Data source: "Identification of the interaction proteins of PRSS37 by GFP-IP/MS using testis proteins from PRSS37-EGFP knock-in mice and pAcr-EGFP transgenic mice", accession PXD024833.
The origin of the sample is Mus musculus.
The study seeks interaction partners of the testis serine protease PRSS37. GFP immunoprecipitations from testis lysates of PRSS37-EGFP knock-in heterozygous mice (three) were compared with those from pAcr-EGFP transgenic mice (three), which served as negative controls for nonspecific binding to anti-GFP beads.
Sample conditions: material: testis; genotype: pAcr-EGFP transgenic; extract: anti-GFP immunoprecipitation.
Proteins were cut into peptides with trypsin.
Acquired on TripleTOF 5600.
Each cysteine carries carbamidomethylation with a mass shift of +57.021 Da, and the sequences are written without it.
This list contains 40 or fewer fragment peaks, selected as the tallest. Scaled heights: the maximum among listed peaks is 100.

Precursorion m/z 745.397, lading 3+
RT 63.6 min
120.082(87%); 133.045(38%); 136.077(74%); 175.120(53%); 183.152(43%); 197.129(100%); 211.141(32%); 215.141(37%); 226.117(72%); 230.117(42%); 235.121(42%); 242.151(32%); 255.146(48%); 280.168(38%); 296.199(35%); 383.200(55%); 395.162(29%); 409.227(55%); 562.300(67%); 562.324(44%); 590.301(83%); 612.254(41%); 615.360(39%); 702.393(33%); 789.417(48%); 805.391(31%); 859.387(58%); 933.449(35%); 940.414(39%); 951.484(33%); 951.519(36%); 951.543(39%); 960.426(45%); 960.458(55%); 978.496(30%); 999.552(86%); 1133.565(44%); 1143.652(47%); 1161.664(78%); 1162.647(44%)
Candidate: RTFGGAPGFSLGSPLSSPVFPR, highly likely
PTMs: none; Formula: C103H156N28O28; Bond coverage: 7 of 21; Protein: Desmin (Des, P31001); Organism: Mus musculus; Measured neutral mass: 2233.169 Da
Matched peaks: immonium F 120.082, y9 999.552, b6 590.301, internal-GAP 226.117, b10-H2O 960.458, y1 175.120, y7 789.417, y2-NH3 255.146, y5 615.360, y6 702.393, b10 978.496